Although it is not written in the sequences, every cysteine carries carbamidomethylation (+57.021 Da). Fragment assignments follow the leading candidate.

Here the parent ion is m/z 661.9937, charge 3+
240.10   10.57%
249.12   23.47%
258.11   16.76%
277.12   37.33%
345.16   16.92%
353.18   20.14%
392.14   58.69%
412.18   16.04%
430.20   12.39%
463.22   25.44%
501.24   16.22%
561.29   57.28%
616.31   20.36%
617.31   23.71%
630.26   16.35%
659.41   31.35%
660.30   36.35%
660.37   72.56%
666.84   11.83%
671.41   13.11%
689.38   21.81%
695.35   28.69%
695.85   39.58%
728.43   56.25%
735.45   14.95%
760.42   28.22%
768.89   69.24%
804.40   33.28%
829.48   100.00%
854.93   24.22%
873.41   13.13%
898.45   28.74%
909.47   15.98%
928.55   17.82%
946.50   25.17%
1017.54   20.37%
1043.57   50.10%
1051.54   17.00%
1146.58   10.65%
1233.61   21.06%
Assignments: {"561.29": "y5", "689.38": "y6", "760.42": "y7", "946.50": "y8", "1017.54": "y9", "1146.58": "y10", "1233.61": "y11", "617.31": "y11++", "666.84": "y12++", "695.35": "y13++", "768.89": "y14++", "804.40": "y15++", "854.93": "y16++", "898.45": "y17++", "258.11": "b3-H2O", "695.85": "y13++ isotope"}
Putative peptide: TSSTAFGVSEAWAKPTESK
Confidence: almost certain, 99%
Also possible: none
Chemical formula: C87H134N22O31; Explained intensity: 39%; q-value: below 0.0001; Precursor neutral mass: 1982.959 Da; Order not shown by the fragments: T1-S2, P15-K19

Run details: The analysed material came from Arabidopsis thaliana. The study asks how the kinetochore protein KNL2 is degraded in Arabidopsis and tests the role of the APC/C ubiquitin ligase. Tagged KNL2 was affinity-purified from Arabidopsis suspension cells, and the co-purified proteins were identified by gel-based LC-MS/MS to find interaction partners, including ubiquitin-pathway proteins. GS-tagged KNL2 was affinity-purified on IgG magnetic beads from PSB-D cell extracts, separated by SDS-PAGE, and the gel lanes were sliced and digested in-gel with trypsin. Peptides were run on a C18 nanoLC coupled to a maXis plus UHR-QTOF with DDA and CID. Proteolytic enzyme: trypsin. Note that the instrument was maXis.